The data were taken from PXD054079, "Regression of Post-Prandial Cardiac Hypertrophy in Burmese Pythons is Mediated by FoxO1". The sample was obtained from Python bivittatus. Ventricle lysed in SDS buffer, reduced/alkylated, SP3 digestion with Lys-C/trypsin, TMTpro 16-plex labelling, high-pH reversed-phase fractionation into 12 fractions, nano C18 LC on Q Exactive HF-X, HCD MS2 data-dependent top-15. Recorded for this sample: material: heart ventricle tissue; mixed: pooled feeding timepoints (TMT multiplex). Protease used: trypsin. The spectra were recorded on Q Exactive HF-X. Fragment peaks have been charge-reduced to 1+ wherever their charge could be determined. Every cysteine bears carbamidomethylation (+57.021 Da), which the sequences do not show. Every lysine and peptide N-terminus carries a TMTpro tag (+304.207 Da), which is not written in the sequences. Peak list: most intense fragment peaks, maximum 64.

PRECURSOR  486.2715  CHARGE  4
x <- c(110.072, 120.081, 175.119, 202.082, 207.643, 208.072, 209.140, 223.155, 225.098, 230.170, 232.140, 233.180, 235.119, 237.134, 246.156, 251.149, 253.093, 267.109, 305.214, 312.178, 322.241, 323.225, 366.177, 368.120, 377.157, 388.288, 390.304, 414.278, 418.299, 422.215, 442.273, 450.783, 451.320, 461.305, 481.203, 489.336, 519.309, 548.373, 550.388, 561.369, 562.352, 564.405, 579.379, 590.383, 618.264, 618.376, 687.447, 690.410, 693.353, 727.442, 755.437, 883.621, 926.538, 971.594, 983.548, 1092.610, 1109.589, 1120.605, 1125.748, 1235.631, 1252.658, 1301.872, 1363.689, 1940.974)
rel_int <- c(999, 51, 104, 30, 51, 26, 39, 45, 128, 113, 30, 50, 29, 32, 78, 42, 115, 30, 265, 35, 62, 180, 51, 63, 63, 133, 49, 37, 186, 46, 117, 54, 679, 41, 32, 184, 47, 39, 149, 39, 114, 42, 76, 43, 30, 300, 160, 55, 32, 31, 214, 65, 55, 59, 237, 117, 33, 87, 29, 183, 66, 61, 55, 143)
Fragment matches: 451.320 = y1, 579.379 = y2, 418.299 = b1, 489.336 = b2, 618.376 = b3, 755.437 = b4, 983.548 = b6, 1120.605 = b7, 1235.631 = b8, 1363.689 = b9, 561.369 = y2-H2O, 562.352 = y2-NH3, 690.410 = y3-NH3, 390.304 = a1, 590.383 = a3, 727.442 = a4, 1092.610 = a7, 223.155 = internal HI-CO, 225.098 = internal DH-CO, 251.149 = internal HI, 253.093 = internal DH, 267.109 = internal EH, 366.177 = internal HID, 368.120 = internal DHD, 481.203 = internal IDHD, 110.072 = H immonium, 305.214 = whole tag
Call: LAEHIDHDQQK
ID confidence: secure, 99%
Next best: none found
PTMs: only the fixed ones | Elemental formula: C72[13C]14H138N20[15N]4O26 | Monoisotopic mass: 1941.0565 Da | Explained intensity: 65% | Bonds covered: 9 of 10 | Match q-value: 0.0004 | Protein match: Neurofibromin (NF1, A0A9F2MVJ9) | Residues: 1714-1724 | Species: Python bivittatus | Residues whose order the peaks leave open: I5-D6